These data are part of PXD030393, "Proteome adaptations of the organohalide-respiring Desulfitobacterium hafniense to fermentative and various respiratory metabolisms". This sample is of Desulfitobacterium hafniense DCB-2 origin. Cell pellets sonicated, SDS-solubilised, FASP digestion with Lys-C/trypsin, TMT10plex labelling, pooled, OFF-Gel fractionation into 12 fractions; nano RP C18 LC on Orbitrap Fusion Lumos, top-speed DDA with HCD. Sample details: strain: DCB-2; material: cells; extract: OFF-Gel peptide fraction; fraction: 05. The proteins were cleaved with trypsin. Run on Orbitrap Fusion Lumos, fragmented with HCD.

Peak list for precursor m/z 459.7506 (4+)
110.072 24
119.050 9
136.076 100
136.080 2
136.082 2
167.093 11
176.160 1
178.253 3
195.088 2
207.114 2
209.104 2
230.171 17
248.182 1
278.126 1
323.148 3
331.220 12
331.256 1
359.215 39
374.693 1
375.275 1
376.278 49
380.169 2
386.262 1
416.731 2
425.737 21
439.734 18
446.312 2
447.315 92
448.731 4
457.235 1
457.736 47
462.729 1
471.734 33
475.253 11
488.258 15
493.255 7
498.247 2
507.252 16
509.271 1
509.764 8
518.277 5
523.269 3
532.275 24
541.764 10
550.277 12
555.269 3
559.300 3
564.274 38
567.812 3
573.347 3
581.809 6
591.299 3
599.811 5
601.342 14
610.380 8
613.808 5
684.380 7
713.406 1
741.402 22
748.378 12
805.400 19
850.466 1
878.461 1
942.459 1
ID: (+229.16)-EELM(+15.99)GHANVYAK(+229.16)
Reliability: 0.99
Molecular formula: C75[13C]8H132N18[15N]2O24S; Intensity explained: 71%; From protein: Cupin 2 conserved barrel domain protein (Dhaf_0788, B8FWW6); Position in protein: 29-40
Labelled peaks: y1 (376.278) | y2 (447.315) | y3 (610.380) | b1 (359.215) | b2 (488.258) | b3 (601.342) | b4 (748.378) | b5 (805.400) | b6 (942.459) | b6^2 (471.734) | b7^2 (507.252) | b8^2 (564.274) | b9^2 (613.808) | b4-CH4SO (684.380) | b5-CH4SO (741.402) | b6-CH4SO (878.461) | b6-H2O^2 (462.729) | b7-H2O^2 (498.247) | b8-H2O^2 (555.269) | a1 (331.220) | a3 (573.347) | int GH-CO (167.093) | int GH (195.088) | int HA (209.104) | int HAN (323.148) | int GHAN (380.169) | immonium H (110.072) | immonium Y (136.076) | whole tag (230.171)